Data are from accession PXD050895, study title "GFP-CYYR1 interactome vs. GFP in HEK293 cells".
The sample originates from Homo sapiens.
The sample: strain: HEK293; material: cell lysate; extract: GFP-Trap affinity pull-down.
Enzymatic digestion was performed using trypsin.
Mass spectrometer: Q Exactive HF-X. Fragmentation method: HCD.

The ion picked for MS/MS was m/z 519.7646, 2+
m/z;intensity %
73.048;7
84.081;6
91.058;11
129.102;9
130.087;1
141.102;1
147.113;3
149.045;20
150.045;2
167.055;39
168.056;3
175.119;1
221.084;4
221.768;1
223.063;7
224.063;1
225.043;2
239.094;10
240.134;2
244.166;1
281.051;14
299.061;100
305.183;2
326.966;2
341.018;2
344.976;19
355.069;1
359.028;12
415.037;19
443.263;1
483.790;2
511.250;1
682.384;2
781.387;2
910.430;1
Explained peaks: 147.113: y1 +K, 305.183: y3 +GT, 781.387: y8, 910.430: y9 +E, 129.102: y1-H2O, 130.087: y1-NH3, 240.134: b2-H2O, 511.250: precursor-NH3 2+, 84.081: Imm-K-NH3
Interpretation: KESFGGQGTK, 90%
Modifications: none; Chemical formula: C44H71N13O16; Monoisotopic mass: 1037.5142 Da; Mass error: +0.5 ppm; Protein match: WD repeat-containing protein 91 (WDR91, A4D1P6); Location: 291-300; Species: Homo sapiens; Observed mass: 1037.515 Da; Order not fixed by the main ion series: S3-Q7, G8-T9